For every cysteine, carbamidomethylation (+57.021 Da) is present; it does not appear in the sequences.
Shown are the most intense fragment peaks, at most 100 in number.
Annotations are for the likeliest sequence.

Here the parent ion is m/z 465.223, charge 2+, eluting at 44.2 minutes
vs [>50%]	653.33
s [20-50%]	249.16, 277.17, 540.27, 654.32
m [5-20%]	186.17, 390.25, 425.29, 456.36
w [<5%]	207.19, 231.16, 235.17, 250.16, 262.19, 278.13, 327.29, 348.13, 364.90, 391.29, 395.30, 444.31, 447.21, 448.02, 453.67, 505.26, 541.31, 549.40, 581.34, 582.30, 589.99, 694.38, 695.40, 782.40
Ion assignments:
ion	m/z
a2	249.16
y2	262.19
b2	277.17
b3	390.25
b3 13C	391.29
y3	425.29
precursor-H2O 2+	456.36
b4	505.26
y4	540.27
y4 13C	541.31
y5	653.33
y5 13C	654.32
y6	782.40
First choice: FEIDYSR 0.99
Modified residues: none; Molecular formula: C42H60N10O14; Monoisotopic mass: 928.4290 Da; Explained intensity: 86%; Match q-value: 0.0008; From protein: Beta-galactosidase (GLB1, P16278); Residues: 32-38; Stretches of unproven order: S6-R7

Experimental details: The analysed material came from Homo sapiens. Sample details: method: Orbitrap Fusion Lumos, trypsin digest, CID. The proteins had been digested by trypsin. How were the ions fragmented? By CID. Fragments were measured at unit resolution, so match them within 0.5 m/z.